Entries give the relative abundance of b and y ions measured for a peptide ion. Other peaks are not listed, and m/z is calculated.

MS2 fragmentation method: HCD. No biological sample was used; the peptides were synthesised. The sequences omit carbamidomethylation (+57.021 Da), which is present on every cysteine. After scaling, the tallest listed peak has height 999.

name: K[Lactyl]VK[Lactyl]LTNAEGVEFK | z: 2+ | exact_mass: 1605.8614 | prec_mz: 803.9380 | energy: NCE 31
mz I(rel) assignment
147.113 279 y1
294.181 302 y2
300.192 749 b2
423.224 301 y3
500.308 999 b3
514.785 39 b8²⁺
522.292 75 y4
543.295 22 b9²⁺
579.314 284 y5
613.392 74 b4
654.346 126 y11²⁺
657.351 36 b11²⁺
703.880 12 y12²⁺
708.356 214 y6
714.440 49 b5
779.393 235 y7
893.436 243 y8
899.520 77 b7
994.484 675 y9
1028.562 21 b8
1085.584 35 b9
1107.568 670 y10
1184.652 43 b10
1307.684 712 y11
1406.753 68 y12
//

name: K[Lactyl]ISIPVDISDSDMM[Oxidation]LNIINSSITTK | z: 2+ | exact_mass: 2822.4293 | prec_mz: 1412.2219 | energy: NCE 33
mz I(rel) assignment
147.113 106 y1
248.160 100 y2
314.207 932 b2
349.208 258 y3
401.239 999 b3
462.292 67 y4
514.324 79 b4
549.324 136 y5
636.356 212 y6
750.399 414 y7
863.483 446 y8
976.567 100 y9
1090.610 199 y10
1203.694 144 y11
1350.730 53 y12
1683.829 53 y15
1885.888 76 y17
//

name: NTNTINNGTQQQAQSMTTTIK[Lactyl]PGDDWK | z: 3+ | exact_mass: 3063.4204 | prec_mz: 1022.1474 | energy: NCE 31
mz I(rel) assignment
147.113 62 y1
216.098 126 b2
330.141 22 b3
333.192 82 y2
431.188 127 b4
448.219 51 y3
459.222 25 y7²⁺
515.764 6 y8²⁺
544.273 69 b5
563.246 45 y4
566.288 88 y9²⁺
620.267 24 y5
658.315 78 b6
717.320 999 y6
772.358 61 b7
829.380 9 b8
840.401 54 y14²⁺
875.919 5 y15²⁺
917.436 321 y7
1030.520 78 y8
1058.486 14 b10
1118.531 2 y19²⁺
1131.568 115 y9
1186.545 1 b11
1232.616 60 y10
1314.603 19 b12
1317.627 17 y23²⁺
1333.663 151 y11
1385.640 13 b13
1425.172 3 y25²⁺
1459.665 10 b26²⁺
1464.704 18 y12
1475.696 5 y26²⁺
1513.699 12 b14
1551.736 28 y13
1600.731 9 b15
1679.795 5 y14
1731.771 10 b16
//

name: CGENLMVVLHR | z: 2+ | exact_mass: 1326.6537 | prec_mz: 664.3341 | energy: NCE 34
mz I(rel) assignment
175.119 999 y1
218.059 101 b2
312.178 82 y2
347.102 123 b3
425.262 102 y3
461.145 126 b4
524.330 87 y4
623.399 130 y5
754.439 247 y6
867.523 109 y7
981.566 87 y8
//

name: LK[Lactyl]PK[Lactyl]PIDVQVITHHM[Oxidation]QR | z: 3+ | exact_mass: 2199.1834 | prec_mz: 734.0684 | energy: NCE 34
mz I(rel) assignment
175.119 266 y1
294.140 18 y4²⁺
303.178 67 y2
314.207 608 b2
362.669 39 y5²⁺
411.260 46 b3
413.193 26 y6²⁺
450.213 66 y3
469.735 34 y7²⁺
587.272 248 y4
611.376 25 b4
632.833 65 y10²⁺
690.346 126 y11²⁺
724.331 207 y5
746.888 48 y12²⁺
795.414 999 y13²⁺
825.378 351 y6
895.473 100 y14²⁺
938.463 281 y7
943.999 408 y15²⁺
1013.543 46 b16²⁺
1037.531 198 y8
1163.667 57 b9
1165.589 163 y9
1264.658 134 y10
1379.685 97 y11
1589.822 411 y13
//

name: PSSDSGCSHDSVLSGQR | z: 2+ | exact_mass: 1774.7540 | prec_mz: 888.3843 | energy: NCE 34
mz I(rel) assignment
175.119 288 y1
185.092 185 b2
272.124 56 b3
303.178 47 y2
360.199 328 y3
387.151 416 b4
447.231 760 y4
474.183 84 b5
499.754 85 y9²⁺
531.205 46 b6
560.315 622 y5
623.286 82 y11²⁺
651.796 150 y12²⁺
659.383 225 y6
691.235 67 b7
695.312 525 y13²⁺
746.416 999 y7
752.826 171 y14²⁺
778.267 41 b8
796.342 369 y15²⁺
839.858 450 y16²⁺
861.442 842 y8
915.326 144 b9
998.501 686 y9
1030.353 261 b10
1085.533 673 y10
1117.385 146 b11
1216.453 164 b12
1245.564 214 y11
1302.586 478 y12
1329.538 134 b13
1389.618 411 y13
1416.570 62 b14
1504.645 130 y14
1591.677 89 y15
1601.650 41 b16
1678.708 77 y16
//

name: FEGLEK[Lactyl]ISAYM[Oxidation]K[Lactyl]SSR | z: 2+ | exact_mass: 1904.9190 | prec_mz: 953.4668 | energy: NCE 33
mz I(rel) assignment
175.119 487 y1
262.151 114 y2
277.118 298 b2
334.140 582 b3
349.183 121 y3
447.224 74 b4
549.299 72 y4
576.266 60 b5
696.334 103 y5
776.383 131 b6
859.398 205 y6
889.467 105 b7
930.435 232 y7
1017.467 999 y8
1130.551 500 y9
1330.667 230 y10
1459.710 171 y11
1629.815 61 y13
//

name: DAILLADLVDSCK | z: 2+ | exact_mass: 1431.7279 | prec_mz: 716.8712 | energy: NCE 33
mz I(rel) assignment
147.113 689 y1
187.071 660 b2
300.155 999 b3
307.143 203 y2
394.175 213 y3
413.239 269 b4
509.202 245 y4
608.271 123 y5
907.419 410 y8
//